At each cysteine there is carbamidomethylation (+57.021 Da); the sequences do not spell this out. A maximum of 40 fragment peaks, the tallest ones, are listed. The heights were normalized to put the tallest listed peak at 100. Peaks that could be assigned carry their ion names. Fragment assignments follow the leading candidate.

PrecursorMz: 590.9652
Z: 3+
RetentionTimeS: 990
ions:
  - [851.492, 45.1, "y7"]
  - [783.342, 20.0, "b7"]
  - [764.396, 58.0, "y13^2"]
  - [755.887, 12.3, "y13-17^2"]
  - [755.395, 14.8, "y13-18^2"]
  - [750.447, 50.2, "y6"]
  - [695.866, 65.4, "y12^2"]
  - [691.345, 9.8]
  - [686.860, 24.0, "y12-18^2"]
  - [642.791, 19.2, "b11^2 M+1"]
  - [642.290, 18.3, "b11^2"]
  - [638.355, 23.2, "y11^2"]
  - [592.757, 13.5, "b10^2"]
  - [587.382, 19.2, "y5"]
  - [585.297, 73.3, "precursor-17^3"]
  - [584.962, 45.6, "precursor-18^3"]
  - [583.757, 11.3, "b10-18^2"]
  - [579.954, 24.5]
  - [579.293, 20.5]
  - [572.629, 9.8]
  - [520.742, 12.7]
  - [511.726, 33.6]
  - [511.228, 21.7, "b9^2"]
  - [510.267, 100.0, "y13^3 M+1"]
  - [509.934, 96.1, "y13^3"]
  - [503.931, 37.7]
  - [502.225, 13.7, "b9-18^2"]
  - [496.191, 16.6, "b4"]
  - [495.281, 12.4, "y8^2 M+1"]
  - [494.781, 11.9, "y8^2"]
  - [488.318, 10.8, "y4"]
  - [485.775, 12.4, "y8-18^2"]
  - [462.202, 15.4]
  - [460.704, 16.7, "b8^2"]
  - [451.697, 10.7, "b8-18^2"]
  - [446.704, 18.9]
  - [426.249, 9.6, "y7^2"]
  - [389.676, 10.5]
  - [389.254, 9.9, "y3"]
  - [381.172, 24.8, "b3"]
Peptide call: GWHDSISHTYVVNKK
Assignment confidence: moderate, 70%
Alternatives: GWHDSLSHTYVVNKK (very weak, 30%)
The sequence fits with Ile and with Leu.

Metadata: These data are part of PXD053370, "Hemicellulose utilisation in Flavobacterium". Taxonomy: Flavobacterium sp. F52. Sample conditions: strain: DSM2064 (UW101); material: whole cells; medium: minimal A medium with xyloglucan. For digestion, trypsin was used. For these measurements the instrument was Orbitrap Fusion.